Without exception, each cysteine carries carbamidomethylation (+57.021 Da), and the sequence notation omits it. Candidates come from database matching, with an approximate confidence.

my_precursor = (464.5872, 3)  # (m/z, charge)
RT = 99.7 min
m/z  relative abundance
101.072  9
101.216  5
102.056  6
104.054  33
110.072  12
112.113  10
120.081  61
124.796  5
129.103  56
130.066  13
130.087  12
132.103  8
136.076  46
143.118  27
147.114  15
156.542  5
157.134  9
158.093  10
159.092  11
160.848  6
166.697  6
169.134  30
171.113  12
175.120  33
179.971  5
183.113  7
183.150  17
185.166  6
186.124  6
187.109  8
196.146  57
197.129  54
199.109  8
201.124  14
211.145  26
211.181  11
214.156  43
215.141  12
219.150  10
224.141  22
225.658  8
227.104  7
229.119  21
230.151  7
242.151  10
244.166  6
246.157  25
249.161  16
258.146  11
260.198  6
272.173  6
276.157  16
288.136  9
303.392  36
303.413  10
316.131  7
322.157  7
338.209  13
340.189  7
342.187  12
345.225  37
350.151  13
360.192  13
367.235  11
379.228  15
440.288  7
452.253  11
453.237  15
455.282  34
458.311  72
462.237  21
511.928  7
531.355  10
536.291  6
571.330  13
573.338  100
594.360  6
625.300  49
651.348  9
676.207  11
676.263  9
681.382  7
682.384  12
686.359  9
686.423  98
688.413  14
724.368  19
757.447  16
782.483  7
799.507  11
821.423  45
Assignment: TKPLMPVYWEK 99%
Error: +5.7 ppm
Matched intensity: 22%
Backbone bonds with an ion: 8 of 10
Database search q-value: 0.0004
Observed mass: 1390.740 Da
Assigned peaks:
y_1-18 129.103
y_4 625.300
Imm-Y 136.076
y_6 821.423
Imm-M 104.054
y_3 462.237
y_5 724.368
y_2 276.157
y_1 147.114
b_5 571.330
y_1-17 130.087
Imm-W 159.092
y_2-18 258.146
b_2 230.151
b_4 440.288
Imm-E 102.056
Likely also present: QLLDIVAR, 2+, precursor 464.29. Ions: y_1 175.120, b_2 242.151, y_2 246.157, y_3 345.225, y_4 458.311, y_5 573.338, y_6 686.423, y_7 799.507

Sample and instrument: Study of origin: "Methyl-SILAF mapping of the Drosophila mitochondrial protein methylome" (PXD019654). Species sampled: Drosophila melanogaster. Enzyme: trypsin. Ions fragmented via HCD.